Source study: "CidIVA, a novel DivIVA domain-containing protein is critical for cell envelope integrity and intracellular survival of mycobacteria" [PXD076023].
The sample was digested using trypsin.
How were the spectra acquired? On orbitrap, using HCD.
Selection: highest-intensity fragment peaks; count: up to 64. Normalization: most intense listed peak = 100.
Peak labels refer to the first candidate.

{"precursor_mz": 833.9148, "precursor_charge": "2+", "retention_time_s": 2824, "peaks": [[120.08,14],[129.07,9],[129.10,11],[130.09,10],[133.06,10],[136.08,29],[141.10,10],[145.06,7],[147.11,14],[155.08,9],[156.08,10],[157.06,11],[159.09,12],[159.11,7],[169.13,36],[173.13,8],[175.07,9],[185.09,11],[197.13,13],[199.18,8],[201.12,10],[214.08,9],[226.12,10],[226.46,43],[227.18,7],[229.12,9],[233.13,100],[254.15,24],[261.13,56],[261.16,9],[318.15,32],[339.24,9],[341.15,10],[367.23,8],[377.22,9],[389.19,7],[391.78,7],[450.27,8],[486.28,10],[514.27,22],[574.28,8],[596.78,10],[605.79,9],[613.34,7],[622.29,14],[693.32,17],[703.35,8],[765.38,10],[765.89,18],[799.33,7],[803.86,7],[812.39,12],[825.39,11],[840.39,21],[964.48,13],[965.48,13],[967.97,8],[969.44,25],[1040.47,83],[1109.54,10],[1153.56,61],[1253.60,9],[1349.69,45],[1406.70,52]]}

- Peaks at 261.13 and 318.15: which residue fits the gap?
  Observed 57.02, residue mass 57.02, matched to glycine (G).

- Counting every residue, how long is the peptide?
  It has 15 residues.

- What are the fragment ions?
  147.11 (y_1 +K), 622.29 (y_5), 693.32 (y_6 +A), 840.39 (y_7 +F), 969.44 (y_8 +E), 1040.47 (y_9 +A), 1153.56 (y_10 +I), 1406.70 (y_13 +GPV), 261.13 (b_2 +M[+15.9949]I), 318.15 (b_3 +G), 514.27 (b_5 +PV), 129.10 (y_1-H2O), 130.09 (y_1-NH3), 389.19 (y_3-H2O), 197.13 (b_2-CH4SO), 254.15 (b_3-CH4SO), 450.27 (b_5-CH4SO), 233.13 (a_2), 825.39 (prec-NH3^2+), 155.08 (internal GP), 367.23 (internal IGPV), 120.08 (immonium F)

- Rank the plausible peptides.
  M[+15.9949]IGPVIAEFASQEMK
Certainty: firm